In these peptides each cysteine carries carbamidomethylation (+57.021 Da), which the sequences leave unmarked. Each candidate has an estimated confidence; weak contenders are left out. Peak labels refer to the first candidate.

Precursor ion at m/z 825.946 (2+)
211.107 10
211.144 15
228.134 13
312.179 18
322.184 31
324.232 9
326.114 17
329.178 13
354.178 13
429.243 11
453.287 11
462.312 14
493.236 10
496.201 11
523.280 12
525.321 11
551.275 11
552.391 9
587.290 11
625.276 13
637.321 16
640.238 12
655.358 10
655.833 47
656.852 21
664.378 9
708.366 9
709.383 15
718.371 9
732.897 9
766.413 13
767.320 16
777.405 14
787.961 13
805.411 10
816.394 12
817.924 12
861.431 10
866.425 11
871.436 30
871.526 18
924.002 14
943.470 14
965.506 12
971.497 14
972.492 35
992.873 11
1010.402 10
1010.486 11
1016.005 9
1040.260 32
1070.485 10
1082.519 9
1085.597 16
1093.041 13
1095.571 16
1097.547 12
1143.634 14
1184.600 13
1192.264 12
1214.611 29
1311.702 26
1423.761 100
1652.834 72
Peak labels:
1423.761: y12
655.833: y11^2
972.492: y8
322.184: y2
871.436: y7
1311.702: b12-H2O
228.134: b2
211.107: b2-NH3
1082.519: y9-H2O
708.366: y6
Likeliest peptide: INLPIQTYSALN[Deamidated]FR - 0.75; alternatively other - 0.25
Observed mass: 1649.877 Da

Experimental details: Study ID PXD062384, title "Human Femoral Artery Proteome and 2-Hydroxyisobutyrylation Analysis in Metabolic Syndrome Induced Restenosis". The sample was prepared from Homo sapiens. Enzymatic digestion was performed using trypsin. These spectra were measured on timsTOF Pro. These are deconvoluted peaks, so an ion of higher charge, the precursor included, can appear at its 1+ m/z.